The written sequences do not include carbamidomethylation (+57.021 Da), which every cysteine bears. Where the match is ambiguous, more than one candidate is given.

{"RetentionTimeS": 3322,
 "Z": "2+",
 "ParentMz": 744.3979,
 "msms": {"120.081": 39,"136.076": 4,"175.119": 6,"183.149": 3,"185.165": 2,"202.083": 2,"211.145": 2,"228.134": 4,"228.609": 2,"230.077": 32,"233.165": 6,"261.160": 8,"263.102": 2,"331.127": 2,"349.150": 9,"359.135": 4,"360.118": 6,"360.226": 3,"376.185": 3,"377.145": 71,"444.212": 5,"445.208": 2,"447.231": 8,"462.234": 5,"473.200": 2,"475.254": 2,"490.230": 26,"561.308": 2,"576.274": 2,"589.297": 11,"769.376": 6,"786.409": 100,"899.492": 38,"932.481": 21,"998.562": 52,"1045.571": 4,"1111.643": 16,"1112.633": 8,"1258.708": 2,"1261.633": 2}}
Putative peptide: NDFIVIPIEGGGTR
Assignment confidence: 0.99
Modifications: none
Precursor error: +2.2 ppm
Explained intensity: 89%
Protein: L,D-transpeptidase LdtD (ldtD, A0A0H3C6Z6)
Precursor neutral mass: 1486.781 Da
Identified fragments:
imm. F: 120.081
y1: 175.119
internal IP-CO: 183.149
a2: 202.083
internal IP: 211.145
b2: 230.077
internal FI-CO: 233.165
internal FI: 261.160
internal DF: 263.102
a3: 349.150
b3-H2O: 359.135
b3-NH3: 360.118
internal FIV: 360.226
internal DFI: 376.185
b3: 377.145
y5: 447.231
a4: 462.234
b4-NH3: 473.200
internal DFIV: 475.254
b4: 490.230
y6: 576.274
b5: 589.297
y8-NH3: 769.376
y8: 786.409
y9: 899.492
y10: 998.562
y11: 1111.643
y12: 1258.708

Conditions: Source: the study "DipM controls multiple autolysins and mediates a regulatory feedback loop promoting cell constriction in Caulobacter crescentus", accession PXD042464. The origin of the sample is Caulobacter vibrioides. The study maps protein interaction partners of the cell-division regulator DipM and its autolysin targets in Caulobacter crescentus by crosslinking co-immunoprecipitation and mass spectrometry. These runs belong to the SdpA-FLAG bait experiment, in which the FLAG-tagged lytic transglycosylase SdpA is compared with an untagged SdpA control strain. Recorded for this sample: strain: NA1000 derivative; material: cells; extract: anti-FLAG co-immunoprecipitation after formaldehyde crosslinking. Peptides were produced with trypsin as the protease. Precursors were fragmented using HCD; instrument: Q Exactive Plus.